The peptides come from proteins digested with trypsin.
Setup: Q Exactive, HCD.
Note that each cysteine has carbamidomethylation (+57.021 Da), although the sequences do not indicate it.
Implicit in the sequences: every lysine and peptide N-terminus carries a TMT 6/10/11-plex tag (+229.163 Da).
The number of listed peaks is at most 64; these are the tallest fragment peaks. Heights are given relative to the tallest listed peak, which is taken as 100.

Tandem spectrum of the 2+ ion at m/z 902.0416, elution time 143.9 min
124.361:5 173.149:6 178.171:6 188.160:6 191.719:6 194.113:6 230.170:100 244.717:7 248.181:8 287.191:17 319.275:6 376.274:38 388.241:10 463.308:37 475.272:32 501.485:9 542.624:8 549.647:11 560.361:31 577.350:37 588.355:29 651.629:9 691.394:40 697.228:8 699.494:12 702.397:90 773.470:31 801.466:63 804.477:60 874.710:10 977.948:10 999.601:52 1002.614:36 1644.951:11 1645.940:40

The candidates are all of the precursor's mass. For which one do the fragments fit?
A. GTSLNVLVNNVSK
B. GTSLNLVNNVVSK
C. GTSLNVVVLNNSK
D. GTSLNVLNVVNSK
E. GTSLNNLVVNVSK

C.

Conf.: near certain, 99%
Explained peaks: 230.170 -> tag ion, 287.191 -> b1+, 376.274 -> y1+, 388.241 -> b2+, 463.308 -> y2+, 475.272 -> b3+, 560.361 -> a4+, 577.350 -> y3+, 588.355 -> b4+, 691.394 -> y4+, 702.397 -> b5+, 773.470 -> a6+, 801.466 -> b6+, 804.477 -> y5+, 999.601 -> b8+, 1002.614 -> y7+